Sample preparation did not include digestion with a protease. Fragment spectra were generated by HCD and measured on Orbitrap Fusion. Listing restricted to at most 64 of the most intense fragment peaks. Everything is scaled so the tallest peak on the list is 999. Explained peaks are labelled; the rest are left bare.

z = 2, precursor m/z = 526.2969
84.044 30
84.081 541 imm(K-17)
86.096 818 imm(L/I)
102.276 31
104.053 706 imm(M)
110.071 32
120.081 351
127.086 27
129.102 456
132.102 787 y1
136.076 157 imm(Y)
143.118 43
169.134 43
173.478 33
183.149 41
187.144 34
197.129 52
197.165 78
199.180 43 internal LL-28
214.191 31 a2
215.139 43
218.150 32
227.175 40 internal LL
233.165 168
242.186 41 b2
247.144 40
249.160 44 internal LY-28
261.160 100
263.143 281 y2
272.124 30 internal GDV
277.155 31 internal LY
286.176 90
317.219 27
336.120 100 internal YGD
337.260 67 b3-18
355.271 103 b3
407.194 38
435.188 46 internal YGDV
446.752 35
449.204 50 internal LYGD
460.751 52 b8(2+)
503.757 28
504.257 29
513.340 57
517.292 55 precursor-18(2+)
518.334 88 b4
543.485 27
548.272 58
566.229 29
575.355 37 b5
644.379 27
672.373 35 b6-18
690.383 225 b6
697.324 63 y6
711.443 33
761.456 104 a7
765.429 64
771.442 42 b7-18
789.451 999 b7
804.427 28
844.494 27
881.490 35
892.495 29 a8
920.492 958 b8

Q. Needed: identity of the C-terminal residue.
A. L/I, that is, leucine or isoleucine.

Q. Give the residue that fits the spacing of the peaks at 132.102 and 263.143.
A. Gap of 131.041 observed, consistent with residue mass 131.040 for methionine (M).

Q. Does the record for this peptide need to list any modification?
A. No modifications to list.

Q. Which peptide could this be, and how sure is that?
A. KLLYGDVML, high, 99%

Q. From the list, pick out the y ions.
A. y1, y2 and y6.